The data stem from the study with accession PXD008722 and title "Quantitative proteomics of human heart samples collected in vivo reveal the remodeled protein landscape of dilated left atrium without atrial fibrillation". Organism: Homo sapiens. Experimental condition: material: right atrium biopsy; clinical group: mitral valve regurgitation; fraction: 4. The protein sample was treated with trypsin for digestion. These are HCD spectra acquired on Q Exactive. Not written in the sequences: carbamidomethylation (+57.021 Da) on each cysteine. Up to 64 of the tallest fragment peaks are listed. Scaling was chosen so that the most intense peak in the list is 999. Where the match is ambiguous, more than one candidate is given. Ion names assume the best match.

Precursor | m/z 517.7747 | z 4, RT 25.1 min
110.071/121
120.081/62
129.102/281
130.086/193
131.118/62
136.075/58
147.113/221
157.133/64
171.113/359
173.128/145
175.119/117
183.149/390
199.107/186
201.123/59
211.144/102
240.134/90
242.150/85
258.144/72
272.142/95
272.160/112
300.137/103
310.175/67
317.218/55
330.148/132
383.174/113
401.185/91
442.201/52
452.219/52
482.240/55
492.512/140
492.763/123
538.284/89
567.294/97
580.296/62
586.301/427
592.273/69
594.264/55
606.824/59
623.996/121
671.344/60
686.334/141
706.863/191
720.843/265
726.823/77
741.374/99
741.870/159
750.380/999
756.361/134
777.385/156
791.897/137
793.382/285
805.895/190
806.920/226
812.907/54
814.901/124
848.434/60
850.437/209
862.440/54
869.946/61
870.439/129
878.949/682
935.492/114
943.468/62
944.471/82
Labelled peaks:
y1-H2O	129.102
y1-NH3	130.086
y1	147.113
a2	171.113
int(SI-CO)	173.128
int(PL-CO)	183.149
b2	199.107
int(SI)	201.123
int(PL)	211.144
int(LGS-H2O)	240.134
int(LGS)	258.144
y5-H2O²⁺	272.142
int(ISA)	272.160
y3	317.218
y18⁴⁺	492.512
y18⁴⁺ M+1	492.763
y14³⁺	538.284
y15³⁺	567.294
y16³⁺	586.301
y10²⁺	606.824
y17³⁺	623.996
y11²⁺	671.344
y12²⁺	706.863
y13-H2O²⁺	741.374
y13-NH3²⁺	741.870
y13²⁺	750.380
y14²⁺	806.920
y15²⁺	850.437
y16-H2O²⁺	869.946
y16-NH3²⁺	870.439
y16²⁺	878.949
y17²⁺	935.492
Sequence: TPLGSISAENQRPREDAVK
Reliability: secure
Modified residues: none; Formula: C86H146N28O31; Precursor error: -0.6 ppm; Backbone bonds with an ion: 11 of 18; Protein: Protein TANC1 (TANC1, Q9C0D5); Protein's organism: Homo sapiens; Observed mass: 2067.070 Da; Order not shown by the fragments: N10-D16, A17-V18